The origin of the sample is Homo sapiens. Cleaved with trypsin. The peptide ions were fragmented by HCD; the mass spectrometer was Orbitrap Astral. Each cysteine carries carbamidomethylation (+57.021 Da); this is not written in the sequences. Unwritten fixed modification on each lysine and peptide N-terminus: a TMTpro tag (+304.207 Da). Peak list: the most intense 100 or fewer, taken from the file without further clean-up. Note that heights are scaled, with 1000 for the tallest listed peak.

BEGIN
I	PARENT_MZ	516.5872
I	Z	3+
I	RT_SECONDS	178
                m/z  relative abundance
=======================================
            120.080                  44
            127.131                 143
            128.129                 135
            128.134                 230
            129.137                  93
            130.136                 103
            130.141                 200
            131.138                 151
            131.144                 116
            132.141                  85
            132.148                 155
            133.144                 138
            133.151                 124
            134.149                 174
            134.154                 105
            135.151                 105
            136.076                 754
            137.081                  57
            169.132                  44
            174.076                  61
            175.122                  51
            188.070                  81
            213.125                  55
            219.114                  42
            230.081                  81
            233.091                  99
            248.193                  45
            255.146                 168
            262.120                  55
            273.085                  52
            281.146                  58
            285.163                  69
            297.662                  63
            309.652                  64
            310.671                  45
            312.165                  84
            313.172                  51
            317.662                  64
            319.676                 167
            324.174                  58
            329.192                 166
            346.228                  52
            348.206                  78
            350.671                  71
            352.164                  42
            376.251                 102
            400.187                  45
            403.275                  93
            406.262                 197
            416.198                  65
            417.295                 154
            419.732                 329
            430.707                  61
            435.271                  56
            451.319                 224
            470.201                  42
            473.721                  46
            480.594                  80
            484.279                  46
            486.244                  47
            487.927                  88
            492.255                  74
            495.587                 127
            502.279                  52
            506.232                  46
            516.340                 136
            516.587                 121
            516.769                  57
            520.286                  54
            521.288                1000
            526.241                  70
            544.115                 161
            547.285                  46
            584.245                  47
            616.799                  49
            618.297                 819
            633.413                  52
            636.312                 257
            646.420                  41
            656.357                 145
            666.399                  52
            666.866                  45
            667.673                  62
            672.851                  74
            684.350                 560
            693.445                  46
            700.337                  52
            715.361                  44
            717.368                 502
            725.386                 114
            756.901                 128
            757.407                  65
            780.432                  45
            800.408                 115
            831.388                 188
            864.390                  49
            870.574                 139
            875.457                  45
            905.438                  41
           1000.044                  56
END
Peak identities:
175.12 → y(1) +R
329.19 → y(3) +GP
492.26 → y(4) +Y
281.15 → y(5)^2 +S(-h2o)
618.30 → y(6) +G
309.65 → y(6)^2
717.37 → y(7) +V
864.39 → y(8) +M(ox)
406.26 → b(1) +T
521.29 → b(2) +D
684.35 → b(3) +Y
831.39 → b(4) +M(ox)
255.15 → y(2)-NH3
312.17 → y(3)-NH3
700.34 → y(7)-NH3
350.67 → y(7)-NH3^2
800.41 → y(8)-CH4SO
656.36 → a(3)
516.59 → p^3
233.09 → int(S(-h2o)Y)
136.08 → immonium Y
127.13 → tag reporter
128.13 → tag reporter
128.13 → tag reporter
129.14 → tag reporter
130.14 → tag reporter
130.14 → tag reporter
131.14 → tag reporter
131.14 → tag reporter
132.14 → tag reporter
132.15 → tag reporter
133.14 → tag reporter
133.15 → tag reporter
134.15 → tag reporter
134.15 → tag reporter
135.15 → tag reporter
137.08 → immonium Y M+1
Top candidate: TDYM(ox)VGS(-h2o)YGPR
Assignment confidence: fairly high, 85%
Not ruled out: something else [very low, 15%]
Elemental formula: C62[13C]7H103N15[15N]2O21S; Calculated monoisotopic mass: 1546.7411 Da; Precursor mass error: -0.8 ppm; Share of listed intensity explained: 60%; Bonds covered: 9 of 10; Protein: Rho GDP-dissociation inhibitor 1 (ARHGDIA, P52565); Observed mass: 1546.740 Da